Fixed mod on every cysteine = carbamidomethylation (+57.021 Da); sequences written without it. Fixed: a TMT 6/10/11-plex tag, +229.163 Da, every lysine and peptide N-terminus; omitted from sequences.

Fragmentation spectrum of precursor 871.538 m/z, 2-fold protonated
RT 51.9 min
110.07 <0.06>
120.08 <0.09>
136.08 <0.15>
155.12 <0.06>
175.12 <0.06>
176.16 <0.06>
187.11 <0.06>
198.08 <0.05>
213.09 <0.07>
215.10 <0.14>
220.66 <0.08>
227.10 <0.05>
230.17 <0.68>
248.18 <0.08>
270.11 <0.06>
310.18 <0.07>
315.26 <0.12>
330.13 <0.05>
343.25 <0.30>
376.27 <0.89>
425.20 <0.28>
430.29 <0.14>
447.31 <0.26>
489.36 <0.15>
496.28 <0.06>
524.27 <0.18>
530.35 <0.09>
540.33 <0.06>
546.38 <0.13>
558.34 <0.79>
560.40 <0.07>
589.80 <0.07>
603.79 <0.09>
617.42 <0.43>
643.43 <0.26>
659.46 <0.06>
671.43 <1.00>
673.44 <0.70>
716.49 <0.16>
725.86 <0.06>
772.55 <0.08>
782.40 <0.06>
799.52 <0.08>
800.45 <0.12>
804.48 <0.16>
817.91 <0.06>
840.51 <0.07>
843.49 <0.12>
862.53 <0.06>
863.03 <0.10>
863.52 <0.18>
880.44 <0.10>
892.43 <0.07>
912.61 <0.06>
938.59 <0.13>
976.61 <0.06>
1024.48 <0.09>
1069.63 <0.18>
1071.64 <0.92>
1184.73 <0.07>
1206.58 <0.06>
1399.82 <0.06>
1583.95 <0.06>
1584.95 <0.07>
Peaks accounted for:
| m/z | ion |
|---|---|
| 376.27 | y1 |
| 489.36 | y2 |
| 673.44 | y4 |
| 804.48 | y5 |
| 1071.64 | y8 |
| 1184.73 | y9 |
| 1399.82 | y11 |
| 343.25 | b1 |
| 430.29 | b2 |
| 558.34 | b3 |
| 671.43 | b4 |
| 938.59 | b7 |
| 1069.63 | b8 |
| 540.33 | b3-H2O |
| 315.26 | a1 |
| 530.35 | a3 |
| 643.43 | a4 |
| 862.53 | prec-H2O 2+ |
| 230.17 | cleaved tag |
| 863.03 | prec-H2O 2+ 13C |
Sequence: LSQIPGLMPSIK
Assignment confidence: 99%
Modified residues: only the fixed ones; Formula: C74[13C]8H142N16[15N]2O20S; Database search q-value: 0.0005; From protein: ABC transporter ATP-binding protein (DQK91_19540, A0A6P1ZCY3); Taxon: Oceanidesulfovibrio marinus

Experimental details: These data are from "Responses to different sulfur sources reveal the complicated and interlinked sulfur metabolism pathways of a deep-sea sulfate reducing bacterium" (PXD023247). The sample was sourced from Oceanidesulfovibrio marinus. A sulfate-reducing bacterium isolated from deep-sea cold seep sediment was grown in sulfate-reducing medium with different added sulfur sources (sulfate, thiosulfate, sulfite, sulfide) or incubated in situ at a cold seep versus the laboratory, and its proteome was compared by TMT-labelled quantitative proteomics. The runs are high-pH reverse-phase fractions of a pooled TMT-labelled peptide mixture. Sample details: run type: fraction series; strain: CS1; material: cells. The enzyme used for digestion was trypsin. Data were collected with HCD fragmentation on Q Exactive Plus.